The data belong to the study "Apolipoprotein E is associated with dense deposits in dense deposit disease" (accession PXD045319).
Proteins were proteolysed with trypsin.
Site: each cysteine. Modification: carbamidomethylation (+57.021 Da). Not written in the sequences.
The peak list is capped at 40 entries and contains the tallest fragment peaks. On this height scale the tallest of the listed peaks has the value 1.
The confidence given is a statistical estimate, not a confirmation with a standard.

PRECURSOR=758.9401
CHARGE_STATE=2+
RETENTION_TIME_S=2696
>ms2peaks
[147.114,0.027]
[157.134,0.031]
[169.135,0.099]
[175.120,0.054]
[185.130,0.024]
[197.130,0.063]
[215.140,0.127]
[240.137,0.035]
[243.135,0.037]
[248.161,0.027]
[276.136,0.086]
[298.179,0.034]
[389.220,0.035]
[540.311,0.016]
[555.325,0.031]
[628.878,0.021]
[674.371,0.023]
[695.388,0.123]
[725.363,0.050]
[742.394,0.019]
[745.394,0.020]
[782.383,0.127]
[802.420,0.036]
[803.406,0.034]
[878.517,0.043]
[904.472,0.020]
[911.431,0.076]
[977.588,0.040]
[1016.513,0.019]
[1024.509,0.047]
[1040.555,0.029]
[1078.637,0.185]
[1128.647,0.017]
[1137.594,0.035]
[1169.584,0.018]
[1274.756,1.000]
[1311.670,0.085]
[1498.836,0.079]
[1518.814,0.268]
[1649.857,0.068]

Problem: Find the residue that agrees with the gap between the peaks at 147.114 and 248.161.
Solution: Delta = 101.047; match: threonine (T) (residue mass 101.048).

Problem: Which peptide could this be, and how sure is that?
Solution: EIPVTVYRPTLTK - confident, 99%

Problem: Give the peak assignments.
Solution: {"147.114": "y1+ +K", "248.161": "y2+ +T", "878.517": "y7+", "977.588": "y8+ +V", "1078.637": "y9+ +T", "1274.756": "y11+ +PV", "243.135": "b2+ +EI", "540.311": "b5+ +PVT", "628.878": "y11-H2O++", "215.140": "a2+", "169.135": "internal PV-CO", "197.130": "internal PV", "298.179": "internal PVT"}

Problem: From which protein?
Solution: Isoform 3 of Periostin (POSTN, Q15063-3), residues 663 to 675.

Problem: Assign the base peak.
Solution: m/z 1274.756 corresponds to y11+, i.e. the last 11 residues (PVTVYRPTLTK), charge 1+.